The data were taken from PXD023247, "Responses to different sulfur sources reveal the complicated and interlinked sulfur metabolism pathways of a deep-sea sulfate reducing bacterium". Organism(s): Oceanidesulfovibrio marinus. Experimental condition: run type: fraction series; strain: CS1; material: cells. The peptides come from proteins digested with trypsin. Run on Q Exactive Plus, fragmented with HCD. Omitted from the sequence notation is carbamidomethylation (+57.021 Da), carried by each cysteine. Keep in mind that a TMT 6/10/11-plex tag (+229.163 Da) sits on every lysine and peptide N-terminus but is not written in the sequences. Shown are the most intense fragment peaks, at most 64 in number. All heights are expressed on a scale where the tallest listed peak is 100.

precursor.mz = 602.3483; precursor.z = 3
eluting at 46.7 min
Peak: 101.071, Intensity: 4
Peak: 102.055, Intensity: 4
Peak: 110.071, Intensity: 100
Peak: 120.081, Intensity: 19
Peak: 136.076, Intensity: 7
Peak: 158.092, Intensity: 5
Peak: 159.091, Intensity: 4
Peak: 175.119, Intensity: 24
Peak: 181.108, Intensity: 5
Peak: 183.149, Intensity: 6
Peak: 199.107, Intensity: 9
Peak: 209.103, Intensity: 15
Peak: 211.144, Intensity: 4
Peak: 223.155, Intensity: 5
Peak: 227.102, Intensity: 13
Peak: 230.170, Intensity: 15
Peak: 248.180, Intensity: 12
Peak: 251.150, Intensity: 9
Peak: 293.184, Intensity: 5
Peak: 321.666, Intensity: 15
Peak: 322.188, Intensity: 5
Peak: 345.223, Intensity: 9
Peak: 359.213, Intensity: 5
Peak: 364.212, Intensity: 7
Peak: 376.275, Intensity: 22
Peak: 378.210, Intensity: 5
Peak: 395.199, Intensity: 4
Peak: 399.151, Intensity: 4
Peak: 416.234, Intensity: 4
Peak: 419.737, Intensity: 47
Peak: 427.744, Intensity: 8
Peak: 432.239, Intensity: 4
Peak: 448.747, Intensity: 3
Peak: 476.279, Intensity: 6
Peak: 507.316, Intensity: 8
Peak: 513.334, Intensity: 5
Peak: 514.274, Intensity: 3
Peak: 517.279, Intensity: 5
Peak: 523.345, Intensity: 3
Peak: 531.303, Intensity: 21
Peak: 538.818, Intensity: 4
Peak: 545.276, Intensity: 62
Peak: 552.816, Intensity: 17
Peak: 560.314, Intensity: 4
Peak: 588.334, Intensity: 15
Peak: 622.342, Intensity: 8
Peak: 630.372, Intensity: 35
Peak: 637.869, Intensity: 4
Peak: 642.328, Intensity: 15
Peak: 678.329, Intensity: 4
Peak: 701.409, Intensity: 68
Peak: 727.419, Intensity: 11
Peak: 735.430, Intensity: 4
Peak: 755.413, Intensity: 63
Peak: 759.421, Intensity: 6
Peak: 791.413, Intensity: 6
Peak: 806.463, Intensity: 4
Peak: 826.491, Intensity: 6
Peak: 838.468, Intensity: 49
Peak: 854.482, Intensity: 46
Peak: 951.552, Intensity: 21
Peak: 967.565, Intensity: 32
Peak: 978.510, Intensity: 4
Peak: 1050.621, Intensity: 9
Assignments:
m/z 110.071: imm H
m/z 701.409: y6
m/z 755.413: b5
m/z 545.276: b3
m/z 838.468: y7
m/z 419.737: y7^2+
m/z 854.482: b6
m/z 630.372: y5
m/z 967.565: b7
m/z 175.119: y1
m/z 531.303: y4
m/z 951.552: y8
m/z 552.816: b8^2+
m/z 588.334: b9^2+
m/z 642.328: b4
m/z 209.103: internal-HA
m/z 230.170: intact tag
m/z 227.102: internal-EP
m/z 727.419: a5
m/z 251.150: internal-LH
m/z 1050.621: y9
m/z 345.223: y3
m/z 199.107: internal-EP-CO
m/z 183.149: internal-PI-CO
m/z 826.491: a6
m/z 759.421: b12^2+
m/z 476.279: y8^2+
m/z 517.279: a3
m/z 181.108: internal-HA-CO
m/z 158.092: y1-NH3
m/z 359.213: b1
m/z 223.155: internal-LH-CO
m/z 322.188: internal-LHA
m/z 159.091: imm W
m/z 211.144: internal-PI
m/z 637.869: b10^2+
m/z 102.055: imm E
m/z 416.234: b2
m/z 514.274: y4-NH3
Call: EGEPIVLHAVWGLR (confidence 99%)
Intensity explained: 82%; Order not shown by the fragments: none